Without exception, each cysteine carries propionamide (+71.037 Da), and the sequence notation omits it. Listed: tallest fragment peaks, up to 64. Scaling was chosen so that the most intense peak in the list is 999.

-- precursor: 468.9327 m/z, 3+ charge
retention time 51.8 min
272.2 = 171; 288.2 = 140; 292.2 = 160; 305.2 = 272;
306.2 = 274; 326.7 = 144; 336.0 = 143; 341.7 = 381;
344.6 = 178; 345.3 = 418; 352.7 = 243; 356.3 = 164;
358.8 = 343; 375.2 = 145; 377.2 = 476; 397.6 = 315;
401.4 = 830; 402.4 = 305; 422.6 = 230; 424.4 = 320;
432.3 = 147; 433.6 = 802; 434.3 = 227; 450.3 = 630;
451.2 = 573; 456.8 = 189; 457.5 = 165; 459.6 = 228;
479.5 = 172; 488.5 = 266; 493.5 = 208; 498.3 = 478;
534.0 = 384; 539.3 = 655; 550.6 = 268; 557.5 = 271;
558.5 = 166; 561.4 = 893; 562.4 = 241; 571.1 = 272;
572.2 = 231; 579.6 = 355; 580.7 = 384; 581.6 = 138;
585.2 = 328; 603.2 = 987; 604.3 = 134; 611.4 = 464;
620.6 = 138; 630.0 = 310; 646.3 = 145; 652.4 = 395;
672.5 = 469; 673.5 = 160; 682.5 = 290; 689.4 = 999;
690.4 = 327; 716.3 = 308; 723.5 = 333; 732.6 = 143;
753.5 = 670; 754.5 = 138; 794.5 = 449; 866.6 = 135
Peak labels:
- 305.2: y3
- 539.3: y5
- 652.4: y6
- 326.7: y6++
- 723.5: y7
- 794.5: y8
- 498.3: b6
- 611.4: b7
- 306.2: b7++
- 682.5: b8
- 341.7: b8++
- 753.5: b9
- 377.2: b9++
- 866.6: b10
- 579.6: b13++
- 630.0: b14++
- 288.2: y3-NH3
- 754.5: b9 iso1
Sequence: IGGAQAIAALAYGTK
Probability correct: 99%
Modifications: none; Elemental formula: C63H105N17O19; Theoretical neutral mass: 1403.7773 Da; Cleavages seen: 8 of 14; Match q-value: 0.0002; Observed mass: 1403.776 Da

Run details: The protease used was trypsin. Data were collected with CID fragmentation on LTQ Orbitrap Velos. Fragment tolerance: 0.5 m/z.